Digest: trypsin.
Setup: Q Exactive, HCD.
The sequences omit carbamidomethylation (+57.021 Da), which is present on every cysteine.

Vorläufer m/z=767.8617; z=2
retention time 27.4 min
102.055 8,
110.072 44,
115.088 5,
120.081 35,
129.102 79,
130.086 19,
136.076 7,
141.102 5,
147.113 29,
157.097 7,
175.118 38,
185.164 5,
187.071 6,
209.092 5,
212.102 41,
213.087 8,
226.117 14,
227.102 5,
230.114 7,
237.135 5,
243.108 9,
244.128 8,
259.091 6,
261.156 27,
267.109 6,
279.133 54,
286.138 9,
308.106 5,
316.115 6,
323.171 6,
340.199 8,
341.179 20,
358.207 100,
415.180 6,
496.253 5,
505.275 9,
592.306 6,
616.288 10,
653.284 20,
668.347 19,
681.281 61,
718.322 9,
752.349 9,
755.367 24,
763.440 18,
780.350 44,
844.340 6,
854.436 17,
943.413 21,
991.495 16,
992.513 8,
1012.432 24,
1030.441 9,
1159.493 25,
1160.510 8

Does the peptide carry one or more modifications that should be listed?
No, there is none to report.

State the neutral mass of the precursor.
1533.709 Da, from (m/z − 1.00728) × 2.

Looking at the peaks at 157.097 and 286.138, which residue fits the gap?
Observed 129.041, residue mass 129.043, matched to glutamate (E).

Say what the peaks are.
147.11  y1
261.16  y2
358.21  y3
505.28  y4
592.31  y5
755.37  y6
854.44  y7
991.50  y8
496.25  y8++
718.32  y12++
157.10  b2
286.14  b3
415.18  b4
681.28  b6
780.35  b7
943.41  b8
1030.44  b9
130.09  y1-NH3
244.13  y2-NH3
340.20  y3-H2O
341.18  y3-NH3
616.29  y10-H2O++
1012.43  b9-H2O
1159.49  b10-H2O
129.10  a2
653.28  a6
752.35  a7
187.07  internal-GE
212.10  internal-PN
237.14  internal-HV
259.09  internal-EE
267.11  internal-EH
316.12  internal-GEE
102.06  immonium E
110.07  immonium H
120.08  immonium F
136.08  immonium Y

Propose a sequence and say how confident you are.
VGEEEHVYSFPNK
Probability correct: 99%

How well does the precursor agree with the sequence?
By calculation the m/z is 767.8623, which means an error of -0.7 ppm.